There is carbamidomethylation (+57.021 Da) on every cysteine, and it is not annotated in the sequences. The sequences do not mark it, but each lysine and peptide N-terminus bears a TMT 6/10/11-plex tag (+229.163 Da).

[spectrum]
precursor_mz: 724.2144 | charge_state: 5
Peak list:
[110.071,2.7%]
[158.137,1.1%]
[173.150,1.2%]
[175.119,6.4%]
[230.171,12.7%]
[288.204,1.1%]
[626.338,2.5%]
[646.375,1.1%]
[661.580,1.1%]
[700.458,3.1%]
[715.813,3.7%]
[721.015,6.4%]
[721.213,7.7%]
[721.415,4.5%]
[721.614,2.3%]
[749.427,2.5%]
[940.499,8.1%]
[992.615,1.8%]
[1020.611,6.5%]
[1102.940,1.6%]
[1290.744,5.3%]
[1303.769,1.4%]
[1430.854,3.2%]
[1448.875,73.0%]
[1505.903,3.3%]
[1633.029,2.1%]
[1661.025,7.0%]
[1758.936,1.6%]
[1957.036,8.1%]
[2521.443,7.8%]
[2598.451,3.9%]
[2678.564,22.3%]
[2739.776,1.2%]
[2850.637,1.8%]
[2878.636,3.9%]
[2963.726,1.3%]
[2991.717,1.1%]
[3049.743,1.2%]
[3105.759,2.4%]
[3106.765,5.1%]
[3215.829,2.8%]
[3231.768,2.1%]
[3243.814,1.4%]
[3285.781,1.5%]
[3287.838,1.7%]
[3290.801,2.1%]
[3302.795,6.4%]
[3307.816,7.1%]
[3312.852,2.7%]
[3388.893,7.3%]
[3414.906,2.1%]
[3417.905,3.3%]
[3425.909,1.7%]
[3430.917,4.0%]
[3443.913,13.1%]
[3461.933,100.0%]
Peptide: TSSGTKPSVKPTSATKSDSNLGGHSIR
Estimated confidence: 0.90
Mods: only the fixed ones
Mass error: +0.0 ppm
Protein's organism: Homo sapiens
Stretches of unproven order: T1-K6, P7-V9, P11-T12, S13-D18, S19-N20, H24-S25
Annotation:
110.07  Imm-H
175.12  y1
230.17  cleaved tag
288.20  y2
626.34  y6
721.42  y7-H2O
940.50  y9
992.62  a6
1020.61  b6
1303.77  b9
1633.03  a10
1661.03  b10
1758.94  y15
1957.04  y17
2850.64  a20
2878.64  b20
2963.73  a21
2991.72  b21
3105.76  b23
3106.77  b23 isotope
3312.85  b25-NH3
3425.91  b26-NH3

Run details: Species: Homo sapiens. Recorded for this sample: strain: iPSC line with NKX2-1 GFP and SFTPC tdTomato reporters; material: iPSC-derived alveolar epithelial type 2 cells; genotype: doxycycline-inducible KRAS G12D in AAVS1; extract: whole proteome; tmt mix: doxycycline vs vehicle. Proteolytic enzyme: trypsin. Instrument used: Q Exactive HF-X. The software merged each recognised isotope cluster into one peak at charge 1.